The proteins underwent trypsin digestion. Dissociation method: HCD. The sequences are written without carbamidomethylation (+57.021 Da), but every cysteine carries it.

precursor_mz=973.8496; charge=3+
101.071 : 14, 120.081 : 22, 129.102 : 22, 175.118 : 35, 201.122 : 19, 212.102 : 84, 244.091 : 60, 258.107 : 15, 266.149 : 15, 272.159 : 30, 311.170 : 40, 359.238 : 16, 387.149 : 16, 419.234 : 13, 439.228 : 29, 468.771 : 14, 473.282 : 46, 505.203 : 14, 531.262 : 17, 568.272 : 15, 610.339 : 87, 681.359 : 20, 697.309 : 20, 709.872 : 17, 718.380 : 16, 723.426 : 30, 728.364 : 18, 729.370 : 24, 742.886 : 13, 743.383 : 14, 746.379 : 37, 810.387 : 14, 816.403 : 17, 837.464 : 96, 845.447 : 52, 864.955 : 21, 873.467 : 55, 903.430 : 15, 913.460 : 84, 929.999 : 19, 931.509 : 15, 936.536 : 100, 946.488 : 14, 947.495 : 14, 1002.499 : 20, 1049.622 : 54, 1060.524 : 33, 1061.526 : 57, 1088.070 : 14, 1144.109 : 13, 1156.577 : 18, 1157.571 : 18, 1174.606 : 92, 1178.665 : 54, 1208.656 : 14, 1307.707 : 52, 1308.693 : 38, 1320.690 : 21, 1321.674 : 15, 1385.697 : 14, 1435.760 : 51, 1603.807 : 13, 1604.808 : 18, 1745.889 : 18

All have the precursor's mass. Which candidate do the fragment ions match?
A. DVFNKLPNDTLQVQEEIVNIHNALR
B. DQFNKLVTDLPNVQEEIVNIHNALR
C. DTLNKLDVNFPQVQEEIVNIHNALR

Final answer: B, DQFNKLVTDLPNVQEEIVNIHNALR. b and y ions matched: 16 for A, 27 for B and 17 for C.

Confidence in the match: 99%
Annotation:
immonium Q	101.07
immonium F	120.08
y1	175.12
VT internal	201.12
PN internal	212.10
b2	244.09
QE internal	258.11
PNV internal	311.17
y3	359.24
QEE internal	387.15
y7++	419.23
PNVQ internal	439.23
y8++	468.77
y4	473.28
b4	505.20
b9++	531.26
PNVQE internal	568.27
y5	610.34
PNVQEE internal	697.31
y12-NH3++	709.87
y12++	718.38
y6	723.43
b6-H2O	728.36
b13++	742.89
b13++ isotope	743.38
b6	746.38
y7	837.46
b7	845.45
y15-NH3++	864.96
y15++	873.47
y16++	930.00
y8	936.54
b8	946.49
b8 isotope	947.50
y9	1049.62
b9	1061.53
y20++	1144.11
b10-NH3	1157.57
b10	1174.61
y10	1178.67
y11	1307.71
b12	1385.70
y12	1435.76